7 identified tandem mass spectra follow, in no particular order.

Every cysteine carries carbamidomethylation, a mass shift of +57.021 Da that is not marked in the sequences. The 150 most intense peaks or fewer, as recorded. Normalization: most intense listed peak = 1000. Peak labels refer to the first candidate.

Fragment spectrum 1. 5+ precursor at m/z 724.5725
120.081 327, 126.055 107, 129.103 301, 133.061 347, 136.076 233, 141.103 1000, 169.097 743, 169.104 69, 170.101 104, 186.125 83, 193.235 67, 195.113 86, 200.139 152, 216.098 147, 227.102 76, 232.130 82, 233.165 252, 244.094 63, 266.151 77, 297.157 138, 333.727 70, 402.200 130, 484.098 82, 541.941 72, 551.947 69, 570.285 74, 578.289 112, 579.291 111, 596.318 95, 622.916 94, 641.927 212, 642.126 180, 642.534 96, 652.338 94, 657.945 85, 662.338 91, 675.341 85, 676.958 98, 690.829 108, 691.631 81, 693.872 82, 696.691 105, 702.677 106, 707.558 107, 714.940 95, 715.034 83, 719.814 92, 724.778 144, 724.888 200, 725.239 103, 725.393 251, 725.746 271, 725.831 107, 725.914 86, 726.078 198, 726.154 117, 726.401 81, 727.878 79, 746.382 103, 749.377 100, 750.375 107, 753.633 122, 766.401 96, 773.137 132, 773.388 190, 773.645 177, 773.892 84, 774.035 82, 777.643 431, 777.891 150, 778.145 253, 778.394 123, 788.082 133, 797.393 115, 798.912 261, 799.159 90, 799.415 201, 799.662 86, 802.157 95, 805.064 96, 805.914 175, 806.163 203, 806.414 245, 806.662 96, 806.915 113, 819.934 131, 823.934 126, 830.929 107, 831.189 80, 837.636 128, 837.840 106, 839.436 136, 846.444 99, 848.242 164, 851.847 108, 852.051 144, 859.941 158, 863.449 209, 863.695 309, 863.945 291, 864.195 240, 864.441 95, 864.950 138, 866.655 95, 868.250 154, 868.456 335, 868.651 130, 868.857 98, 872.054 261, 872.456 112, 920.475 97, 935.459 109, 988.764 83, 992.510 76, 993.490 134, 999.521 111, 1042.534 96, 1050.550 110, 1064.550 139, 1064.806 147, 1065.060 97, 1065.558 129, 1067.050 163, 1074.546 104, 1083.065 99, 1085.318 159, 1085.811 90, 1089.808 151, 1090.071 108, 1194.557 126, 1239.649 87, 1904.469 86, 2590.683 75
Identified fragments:
ion	m/z
a2	141.103
b2	169.097
y1	133.061
imm. Y	136.076
b2 13C	170.101
b21^3	746.382
y5	596.318
b12^2	662.338
y23-17^2	1239.649
y2	232.130
b3	266.151
Best candidate: APPPEYDKEPKAPDKSATNISTEDSKLIHNLVN (0.90)
Mass error: +1.3 ppm
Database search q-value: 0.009

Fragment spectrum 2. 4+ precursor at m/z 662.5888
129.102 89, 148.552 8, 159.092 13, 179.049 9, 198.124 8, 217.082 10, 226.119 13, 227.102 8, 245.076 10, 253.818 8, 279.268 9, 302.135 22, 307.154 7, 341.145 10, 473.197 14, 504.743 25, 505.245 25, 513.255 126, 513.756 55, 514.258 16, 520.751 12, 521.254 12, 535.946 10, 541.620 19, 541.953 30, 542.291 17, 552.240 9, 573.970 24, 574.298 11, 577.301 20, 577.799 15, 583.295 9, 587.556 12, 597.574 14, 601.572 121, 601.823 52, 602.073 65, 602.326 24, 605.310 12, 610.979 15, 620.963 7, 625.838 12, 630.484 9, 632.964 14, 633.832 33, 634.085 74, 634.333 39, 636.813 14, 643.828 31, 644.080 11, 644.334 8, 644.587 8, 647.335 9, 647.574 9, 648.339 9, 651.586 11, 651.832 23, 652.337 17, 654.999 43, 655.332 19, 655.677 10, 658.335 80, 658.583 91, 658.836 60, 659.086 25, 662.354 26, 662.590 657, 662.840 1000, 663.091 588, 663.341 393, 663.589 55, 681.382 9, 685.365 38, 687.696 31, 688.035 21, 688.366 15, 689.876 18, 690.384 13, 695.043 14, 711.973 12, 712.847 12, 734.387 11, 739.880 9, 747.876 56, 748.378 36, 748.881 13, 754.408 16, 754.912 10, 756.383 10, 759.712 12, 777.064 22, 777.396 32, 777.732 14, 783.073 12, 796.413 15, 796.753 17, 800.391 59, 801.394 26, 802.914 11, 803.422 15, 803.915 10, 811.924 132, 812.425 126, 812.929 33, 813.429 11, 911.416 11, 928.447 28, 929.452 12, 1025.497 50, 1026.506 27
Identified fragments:
ion	m/z
precursor^4 13C	662.840
precursor^4	662.590
precursor^4 13C2	663.091
precursor^4 13C3	663.341
b13^2	811.924
b13^2 13C	812.425
y9^2	513.255
y20^4	601.572
precursor-17^4 13C	658.583
precursor-17^4	658.335
y21^4 13C	634.085
y20^4 13C2	602.073
precursor-17^4 13C2	658.836
y7	800.391
b12^2	747.876
y9^2 13C	513.756
y20^4 13C	601.823
y9	1025.497
b16^3	654.999
y21^4 13C2	634.333
y6	685.365
b12^2 13C	748.378
b13^2 13C2	812.929
y21^4	633.832
y18^3	687.696
b13^3 13C	541.953
y8	928.447
y9 13C	1026.506
y7 13C	801.394
y9-17^2	504.743
y9-17^2 13C	505.245
precursor-17^4 13C3	659.086
y20^4 13C3	602.326
b14^3	573.970
y3	302.135
y18^3 13C	688.035
y10^2	577.301
b16^3 13C	655.332
b13^3	541.620
y12^2	689.876
b13^3 13C2	542.291
y9^2 13C2	514.258
y10^2 13C	577.799
y18^3 13C2	688.366
b13-18^2 13C	803.422
b12^2 13C2	748.881
imm. W	159.092
y12^2 13C	690.384
int. PQ	226.119
b8^2	520.751
b8^2 13C	521.254
y8 13C	929.452
b13^2 13C3	813.429
b13-18^2	802.914
y8-17	911.416
b2	245.076
int. PQD	341.145
a2	217.082
int. PE	227.102
int. PQ-28	198.124
Best candidate: DEWRPAERQTPKKPQDNLRPEG (0.90)
Mass error: -0.1 ppm
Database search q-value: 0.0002
From protein: Titin isoform X1 (LOC113495447, A0A7E5VNR1)

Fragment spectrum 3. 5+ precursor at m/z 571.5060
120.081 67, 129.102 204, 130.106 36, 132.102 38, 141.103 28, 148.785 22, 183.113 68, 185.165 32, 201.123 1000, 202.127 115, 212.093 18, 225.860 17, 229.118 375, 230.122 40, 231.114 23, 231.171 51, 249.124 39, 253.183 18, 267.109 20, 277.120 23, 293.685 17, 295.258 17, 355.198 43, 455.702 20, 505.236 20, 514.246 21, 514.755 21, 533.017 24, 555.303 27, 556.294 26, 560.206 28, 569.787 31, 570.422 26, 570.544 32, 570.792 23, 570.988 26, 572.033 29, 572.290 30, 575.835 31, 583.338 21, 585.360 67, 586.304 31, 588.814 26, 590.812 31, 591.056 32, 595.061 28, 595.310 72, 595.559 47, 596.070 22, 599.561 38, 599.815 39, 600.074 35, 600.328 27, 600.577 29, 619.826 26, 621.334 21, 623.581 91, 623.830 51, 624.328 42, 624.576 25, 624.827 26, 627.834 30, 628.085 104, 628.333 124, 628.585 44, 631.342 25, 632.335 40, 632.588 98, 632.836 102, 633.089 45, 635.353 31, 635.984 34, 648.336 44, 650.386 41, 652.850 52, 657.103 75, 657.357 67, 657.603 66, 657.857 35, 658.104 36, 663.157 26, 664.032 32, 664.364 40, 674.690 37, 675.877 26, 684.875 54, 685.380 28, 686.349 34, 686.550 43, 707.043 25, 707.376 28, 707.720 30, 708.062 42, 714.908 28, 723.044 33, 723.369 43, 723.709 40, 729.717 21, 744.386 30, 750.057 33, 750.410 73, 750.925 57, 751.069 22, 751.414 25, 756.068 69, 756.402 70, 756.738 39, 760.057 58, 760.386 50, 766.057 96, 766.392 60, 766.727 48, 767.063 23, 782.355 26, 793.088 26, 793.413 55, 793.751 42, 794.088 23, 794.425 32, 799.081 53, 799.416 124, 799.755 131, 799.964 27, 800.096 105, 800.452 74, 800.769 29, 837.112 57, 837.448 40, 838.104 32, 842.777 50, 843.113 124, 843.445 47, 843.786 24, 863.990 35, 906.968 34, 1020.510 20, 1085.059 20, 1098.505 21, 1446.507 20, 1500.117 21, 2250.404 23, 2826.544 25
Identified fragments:
ion	m/z
a2	201.123
b2	229.118
y21^3 13C	843.113
a2 13C	202.127
imm. F	120.081
y5	585.360
y2	231.171
y21^3	842.777
y21^3 13C2	843.445
b18^3	723.369
int. PEK	355.198
y11^2	650.386
b18^3 13C	723.709
b2 13C	230.122
y1	132.102
y15^2	863.990
y18^3	707.720
y12^2	714.908
y14^2	799.964
y21^3 13C3	843.786
Best candidate: DLVEFEHEKQVAELREKSTPEKVL (0.90)
Mass error: +0.6 ppm
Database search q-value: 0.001
From protein: Protein lap4 isoform X1 (LOC113496801, A0A7E5VUW9)

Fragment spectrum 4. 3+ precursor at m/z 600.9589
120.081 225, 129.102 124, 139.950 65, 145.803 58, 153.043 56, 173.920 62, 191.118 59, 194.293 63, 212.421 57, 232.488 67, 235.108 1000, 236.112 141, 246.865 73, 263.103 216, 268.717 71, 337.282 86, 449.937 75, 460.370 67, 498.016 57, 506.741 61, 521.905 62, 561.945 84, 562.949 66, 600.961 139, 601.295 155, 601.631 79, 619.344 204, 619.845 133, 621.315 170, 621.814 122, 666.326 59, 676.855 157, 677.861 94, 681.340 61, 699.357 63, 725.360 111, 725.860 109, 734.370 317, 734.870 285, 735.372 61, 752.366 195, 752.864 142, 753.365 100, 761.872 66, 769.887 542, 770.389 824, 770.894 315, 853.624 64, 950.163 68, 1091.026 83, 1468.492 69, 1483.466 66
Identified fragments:
ion	m/z
a2	235.108
y15^2 13C	770.389
y15^2	769.887
y14^2	734.370
y15^2 13C2	770.894
y14^2 13C	734.870
imm. F	120.081
b2	263.103
y12^2	619.344
b14^2	752.366
y13^2	676.855
precursor^3 13C	601.295
b14^2 13C	752.864
a2 13C	236.112
precursor^3	600.961
y12^2 13C	619.845
y14-18^2	725.360
y14-18^2 13C	725.860
b14^2 13C2	753.365
precursor^3 13C2	601.631
y14^2 13C2	735.372
Best candidate: DFADDVTGARRAIDAHA (0.90)
Mass error: -0.1 ppm
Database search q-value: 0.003
From protein: Triple functional domain protein isoform X1 (LOC113504138, A0A7E5WN24)

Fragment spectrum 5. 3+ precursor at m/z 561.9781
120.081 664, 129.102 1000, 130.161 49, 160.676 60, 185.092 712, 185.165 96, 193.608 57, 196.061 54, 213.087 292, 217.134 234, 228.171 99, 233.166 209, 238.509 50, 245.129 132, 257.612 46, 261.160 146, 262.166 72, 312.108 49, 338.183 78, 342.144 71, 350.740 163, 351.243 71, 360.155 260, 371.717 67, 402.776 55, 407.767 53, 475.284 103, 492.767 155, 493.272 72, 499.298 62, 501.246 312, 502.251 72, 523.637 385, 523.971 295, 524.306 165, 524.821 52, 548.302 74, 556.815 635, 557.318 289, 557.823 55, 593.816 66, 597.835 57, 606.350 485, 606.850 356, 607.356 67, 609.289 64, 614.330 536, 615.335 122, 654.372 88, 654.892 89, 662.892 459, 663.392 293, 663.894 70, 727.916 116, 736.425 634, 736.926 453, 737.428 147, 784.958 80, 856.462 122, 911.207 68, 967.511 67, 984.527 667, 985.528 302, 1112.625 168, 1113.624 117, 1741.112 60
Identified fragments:
ion	m/z
a2	185.092
y8	984.527
imm. F	120.081
y9^2	556.815
y12^2	736.425
y4	614.330
y10^2	606.350
y11^2	662.892
y12^2 13C	736.926
y13^3	523.637
y10^2 13C	606.850
y3	501.246
y8 13C	985.528
y13^3 13C	523.971
y11^2 13C	663.392
b2	213.087
y9^2 13C	557.318
b3	360.155
int. PF-28	217.134
int. FL-28	233.166
y9	1112.625
y13^3 13C2	524.306
y8^2	492.767
y12^2 13C2	737.428
int. FL	261.160
int. PF	245.129
y6	856.462
y4 13C	615.335
y9 13C	1113.624
y12-17^2	727.916
int. VK	228.171
y11-17^2	654.372
y13^2	784.958
y2	338.183
y9-17^2	548.302
y3 13C	502.251
y8^2 13C	493.272
b3-18	342.144
y11^2 13C2	663.894
y5^2	371.717
y10^2 13C2	607.356
y10-17^2	597.835
y9^2 13C2	557.823
Best candidate: DPFLVKGANKLYRY (0.99)
Mass error: -1.2 ppm
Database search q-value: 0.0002
From protein: [histone H3]-lysine(4) N-trimethyltransferase (LOC113503142, A0A7E5WK94)

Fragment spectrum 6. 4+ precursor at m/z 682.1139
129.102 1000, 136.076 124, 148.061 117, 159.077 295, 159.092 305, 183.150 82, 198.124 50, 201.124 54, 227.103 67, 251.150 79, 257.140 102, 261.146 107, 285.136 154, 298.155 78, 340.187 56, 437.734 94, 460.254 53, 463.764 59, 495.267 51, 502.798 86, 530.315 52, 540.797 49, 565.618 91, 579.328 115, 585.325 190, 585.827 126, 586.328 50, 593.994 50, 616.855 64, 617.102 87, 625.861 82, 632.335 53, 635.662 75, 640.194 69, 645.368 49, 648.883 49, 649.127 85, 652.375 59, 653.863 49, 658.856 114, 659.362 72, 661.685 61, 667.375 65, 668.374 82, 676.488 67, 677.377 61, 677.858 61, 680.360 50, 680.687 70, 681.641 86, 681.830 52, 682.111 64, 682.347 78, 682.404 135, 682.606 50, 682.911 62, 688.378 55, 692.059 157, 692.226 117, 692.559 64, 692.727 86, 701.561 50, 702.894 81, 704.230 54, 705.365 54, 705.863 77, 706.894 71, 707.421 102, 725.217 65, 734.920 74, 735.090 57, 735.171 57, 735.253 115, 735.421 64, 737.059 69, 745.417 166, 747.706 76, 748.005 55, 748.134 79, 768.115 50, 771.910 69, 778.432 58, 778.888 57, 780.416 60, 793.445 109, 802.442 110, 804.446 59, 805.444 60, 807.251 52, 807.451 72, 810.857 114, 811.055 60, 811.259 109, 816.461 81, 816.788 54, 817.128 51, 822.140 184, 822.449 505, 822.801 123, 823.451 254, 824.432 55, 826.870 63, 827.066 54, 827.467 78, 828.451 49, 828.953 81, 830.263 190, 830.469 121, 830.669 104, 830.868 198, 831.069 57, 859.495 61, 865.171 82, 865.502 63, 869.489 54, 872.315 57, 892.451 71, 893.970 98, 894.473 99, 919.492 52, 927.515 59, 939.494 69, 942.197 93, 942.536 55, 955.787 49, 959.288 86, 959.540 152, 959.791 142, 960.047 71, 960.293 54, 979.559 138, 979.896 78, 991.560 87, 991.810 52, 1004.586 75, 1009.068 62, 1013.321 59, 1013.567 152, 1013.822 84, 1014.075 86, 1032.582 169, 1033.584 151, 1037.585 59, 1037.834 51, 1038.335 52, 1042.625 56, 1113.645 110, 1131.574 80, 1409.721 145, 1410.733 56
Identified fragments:
ion	m/z
b7	822.449
b7 13C	823.451
b10^2	585.325
b9	1032.582
b9 13C	1033.584
y12	1409.721
b10^2 13C	585.827
y1	148.061
b11^2	658.856
y7	802.442
y2	261.146
b6	707.421
b15^2 13C	894.473
b15^2	893.970
b14^2 13C	828.953
y12^2 13C	705.863
a9	1004.586
b11^2 13C	659.362
y8	939.494
b13^2	771.910
b2-17	227.103
precursor^4	682.111
precursor-17^4	677.858
b7-18 13C	805.444
b7-18	804.446
y13^2	778.888
y12 13C	1410.733
y6	688.378
y12^2	705.365
b8^2	460.254
b8	919.492
b10^2 13C2	586.328
b14^2	828.451
Best candidate: DKPRIPDPIHFPEIMHNVAKEIE (0.90)
Mass error: +7.6 ppm
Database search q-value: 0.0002
From protein: CCR4-NOT transcription complex subunit 1 (LOC113504324, A0A7E5WNX7)

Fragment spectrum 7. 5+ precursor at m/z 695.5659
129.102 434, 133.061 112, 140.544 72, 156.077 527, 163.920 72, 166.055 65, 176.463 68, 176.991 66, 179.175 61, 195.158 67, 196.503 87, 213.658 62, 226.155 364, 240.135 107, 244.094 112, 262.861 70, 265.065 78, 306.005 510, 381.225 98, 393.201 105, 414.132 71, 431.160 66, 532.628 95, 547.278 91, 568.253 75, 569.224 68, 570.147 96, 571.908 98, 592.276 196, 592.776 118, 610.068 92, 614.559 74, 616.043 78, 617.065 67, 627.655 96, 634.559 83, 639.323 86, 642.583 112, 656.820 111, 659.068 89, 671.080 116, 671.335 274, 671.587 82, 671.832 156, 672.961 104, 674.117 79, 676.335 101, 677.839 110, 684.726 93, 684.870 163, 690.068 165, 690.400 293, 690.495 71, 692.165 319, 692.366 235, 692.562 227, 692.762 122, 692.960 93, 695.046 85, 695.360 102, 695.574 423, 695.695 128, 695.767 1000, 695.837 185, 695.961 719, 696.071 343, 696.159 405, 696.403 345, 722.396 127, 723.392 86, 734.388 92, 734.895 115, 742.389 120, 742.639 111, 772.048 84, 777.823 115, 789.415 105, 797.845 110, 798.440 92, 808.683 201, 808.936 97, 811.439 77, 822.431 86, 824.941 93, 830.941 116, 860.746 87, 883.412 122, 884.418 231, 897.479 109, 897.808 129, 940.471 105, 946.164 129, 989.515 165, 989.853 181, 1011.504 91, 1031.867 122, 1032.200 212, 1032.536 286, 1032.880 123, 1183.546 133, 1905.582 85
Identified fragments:
ion	m/z
y1	156.077
int. PKDNLK	696.403
precursor-17^5	692.165
b26^3 13C2	1032.536
precursor-17^5 13C	692.366
precursor-17^5 13C2	692.562
b26^3 13C	1032.200
y10^2	592.276
y10	1183.546
b24^3	946.164
b26^3 13C3	1032.880
b26^3	1031.867
precursor-17^5 13C3	692.762
b7	883.412
y10^2 13C	592.776
b12^2 13C	734.895
b2	244.094
y6^2	393.201
y3	381.225
b13^3	532.628
b12^2	734.388
b13^2	798.440
b9-17^2	547.278
b8	1011.504
Best candidate: DQWRPAEKVTQKKPKDNLKPEGDFEQPKH (0.90)
Mass error: +2.3 ppm
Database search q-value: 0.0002
From protein: Titin isoform X1 (LOC113495447, A0A7E5VNR1)

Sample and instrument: The biological source of the sample is Trichoplusia ni. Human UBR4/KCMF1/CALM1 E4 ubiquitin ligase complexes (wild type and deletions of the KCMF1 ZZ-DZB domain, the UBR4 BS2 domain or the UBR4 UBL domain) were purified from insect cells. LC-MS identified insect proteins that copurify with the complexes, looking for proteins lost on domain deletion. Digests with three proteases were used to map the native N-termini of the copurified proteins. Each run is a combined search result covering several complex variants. Recorded for this sample: strain: High Five cells; material: purified recombinant human UBR4/KCMF1/CALM1 complex with copurified insect proteins; extract: HisTrap affinity and size-exclusion purification. The proteins had been digested by Asp-N. Precursors were fragmented using HCD; instrument: Orbitrap Exploris 480.